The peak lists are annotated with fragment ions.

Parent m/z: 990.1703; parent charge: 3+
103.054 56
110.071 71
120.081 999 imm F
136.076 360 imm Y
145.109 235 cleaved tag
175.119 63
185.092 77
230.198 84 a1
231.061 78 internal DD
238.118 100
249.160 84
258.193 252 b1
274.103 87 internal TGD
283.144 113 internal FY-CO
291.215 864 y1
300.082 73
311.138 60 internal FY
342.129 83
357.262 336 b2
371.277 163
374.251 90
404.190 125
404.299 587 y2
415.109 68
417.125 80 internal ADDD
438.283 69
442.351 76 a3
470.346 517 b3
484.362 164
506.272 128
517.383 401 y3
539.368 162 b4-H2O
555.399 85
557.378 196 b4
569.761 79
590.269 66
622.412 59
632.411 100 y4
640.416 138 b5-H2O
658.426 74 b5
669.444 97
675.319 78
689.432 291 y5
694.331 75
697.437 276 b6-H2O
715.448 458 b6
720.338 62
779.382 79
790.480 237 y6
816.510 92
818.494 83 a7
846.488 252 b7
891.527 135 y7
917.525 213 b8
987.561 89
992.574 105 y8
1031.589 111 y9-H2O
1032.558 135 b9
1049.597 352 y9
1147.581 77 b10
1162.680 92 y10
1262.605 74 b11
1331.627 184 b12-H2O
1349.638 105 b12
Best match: (itraq4)-IVLSTGMADDDSFFYLGTTTGDILK(itraq4)
Est. probability: 0.99
Elemental formula: C128[13C]6H210N28[15N]2O43S; Intensity explained: 80%; Bond coverage: 22 of 24; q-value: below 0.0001; Species: Mus musculus; Order not shown by the fragments: F13-Y15

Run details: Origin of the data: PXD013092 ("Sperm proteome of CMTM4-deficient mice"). The sample was prepared from Mus musculus. Experimental condition: material: sperm; itraq mix: Cmtm4 knockout and wild type. The digest was prepared with trypsin. The experiment used Q Exactive as its mass spectrometer.